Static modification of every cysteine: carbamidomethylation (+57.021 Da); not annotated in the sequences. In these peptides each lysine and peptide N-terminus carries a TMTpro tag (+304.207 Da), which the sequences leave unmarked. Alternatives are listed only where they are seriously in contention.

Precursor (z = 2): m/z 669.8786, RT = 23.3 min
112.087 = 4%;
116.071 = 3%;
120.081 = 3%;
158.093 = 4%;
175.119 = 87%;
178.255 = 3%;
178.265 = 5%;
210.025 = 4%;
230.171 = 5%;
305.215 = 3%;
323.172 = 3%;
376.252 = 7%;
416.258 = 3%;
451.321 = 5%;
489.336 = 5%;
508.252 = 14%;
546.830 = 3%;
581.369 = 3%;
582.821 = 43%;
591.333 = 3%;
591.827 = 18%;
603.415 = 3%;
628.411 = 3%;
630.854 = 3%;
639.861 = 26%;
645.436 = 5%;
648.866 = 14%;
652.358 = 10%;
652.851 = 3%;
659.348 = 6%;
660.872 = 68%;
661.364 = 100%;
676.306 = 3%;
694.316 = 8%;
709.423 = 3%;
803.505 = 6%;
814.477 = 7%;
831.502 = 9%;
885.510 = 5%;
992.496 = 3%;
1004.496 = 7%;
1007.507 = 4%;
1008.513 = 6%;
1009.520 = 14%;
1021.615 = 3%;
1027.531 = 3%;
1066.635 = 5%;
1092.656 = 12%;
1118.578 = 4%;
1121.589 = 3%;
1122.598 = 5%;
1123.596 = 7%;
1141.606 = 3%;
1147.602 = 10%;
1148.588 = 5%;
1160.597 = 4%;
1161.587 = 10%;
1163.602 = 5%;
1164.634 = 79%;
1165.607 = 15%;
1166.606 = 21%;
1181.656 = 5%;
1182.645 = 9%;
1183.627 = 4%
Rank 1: AIRGEAFDR
P(correct): 99%
Theoretical neutral mass: 1337.7376 Da; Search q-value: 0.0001; From protein: Carnitine O-acetyltransferase (Crat, P47934); Organism: Mus musculus; Measured neutral mass: 1337.743 Da; Order not fixed by the main ion series: G4-E5, A6-D8
Peak assignments:
y1: 175.119
y4: 508.252
y6: 694.316
b1: 376.252
b2: 489.336
b3: 645.436
b5: 831.502
b5++: 416.258
b8: 1164.634
b8++: 582.821
y1-NH3: 158.093
y6-H2O: 676.306
b3-NH3: 628.411
b5-NH3: 814.477
b6-NH3: 885.510
b8-NH3: 1147.602
a5: 803.505
parent-H2O++: 660.872
parent-NH3++: 661.364
imm R-NH3: 112.087
imm F: 120.081
cleaved tag: 305.215

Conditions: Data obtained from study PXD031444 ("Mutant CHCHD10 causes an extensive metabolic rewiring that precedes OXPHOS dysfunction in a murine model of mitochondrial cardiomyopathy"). The biological source of the sample is Mus musculus. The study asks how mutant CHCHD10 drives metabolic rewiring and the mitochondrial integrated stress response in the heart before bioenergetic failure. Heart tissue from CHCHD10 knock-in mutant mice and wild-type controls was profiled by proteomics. Protein cleavage by trypsin. MS instrument: Orbitrap Fusion Lumos | fragmentation: HCD.